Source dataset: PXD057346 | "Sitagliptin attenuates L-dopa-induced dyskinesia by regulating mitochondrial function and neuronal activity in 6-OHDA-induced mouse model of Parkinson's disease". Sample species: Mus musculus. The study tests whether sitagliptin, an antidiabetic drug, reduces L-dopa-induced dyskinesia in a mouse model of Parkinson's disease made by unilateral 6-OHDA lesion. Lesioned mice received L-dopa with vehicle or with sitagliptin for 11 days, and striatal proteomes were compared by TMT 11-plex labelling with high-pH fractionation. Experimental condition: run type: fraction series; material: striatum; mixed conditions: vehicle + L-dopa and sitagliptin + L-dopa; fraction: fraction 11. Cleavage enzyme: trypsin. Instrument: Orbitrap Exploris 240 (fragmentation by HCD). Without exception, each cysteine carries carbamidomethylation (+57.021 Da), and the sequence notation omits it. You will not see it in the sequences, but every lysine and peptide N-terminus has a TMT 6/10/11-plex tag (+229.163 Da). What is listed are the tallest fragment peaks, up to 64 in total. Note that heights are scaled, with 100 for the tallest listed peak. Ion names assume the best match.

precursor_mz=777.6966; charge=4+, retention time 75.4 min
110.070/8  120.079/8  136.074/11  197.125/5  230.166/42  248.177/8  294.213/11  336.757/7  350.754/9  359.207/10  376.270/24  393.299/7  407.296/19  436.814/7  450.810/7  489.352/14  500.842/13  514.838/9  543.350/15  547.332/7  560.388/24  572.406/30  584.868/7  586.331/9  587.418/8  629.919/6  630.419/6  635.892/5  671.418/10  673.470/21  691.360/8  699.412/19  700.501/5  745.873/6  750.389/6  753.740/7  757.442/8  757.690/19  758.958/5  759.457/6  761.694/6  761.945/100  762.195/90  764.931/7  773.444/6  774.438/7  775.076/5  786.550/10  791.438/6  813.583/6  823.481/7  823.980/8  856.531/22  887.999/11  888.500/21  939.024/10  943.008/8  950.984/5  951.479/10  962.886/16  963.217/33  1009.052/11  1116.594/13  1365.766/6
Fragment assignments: whole tag 230.166; b1^2 294.213; b2^2 350.754; y1 376.270; b3^2 407.296; b4^2 450.810; y2 489.352; b5^2 514.838; b6^2 543.350; y3 560.388; y6^2 572.406; b1 587.418; y7^2 629.919; y7^2 13C 630.419; y4 673.470; b2 700.501; y9^2 758.958; y9^2 13C 759.457; precursor-CH4SO^4 761.694; precursor-NH3^4 773.444; y5 786.550; b3 813.583; y10^2 823.481; y10^2 13C 823.980; y11^2 887.999; y11^2 13C 888.500
Candidate peptides:
- KLLSQGM[Oxidation]TEEEEDKLLALK, probability 99%
PTMs: oxidation on M7
Molecular formula: C126[13C]16H243N27[15N]4O42S
Calculated monoisotopic mass: 3106.7971 Da
Precursor error: -12.8 ppm
Matched intensity: 38%
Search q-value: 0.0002
Precursor neutral mass: 3106.757 Da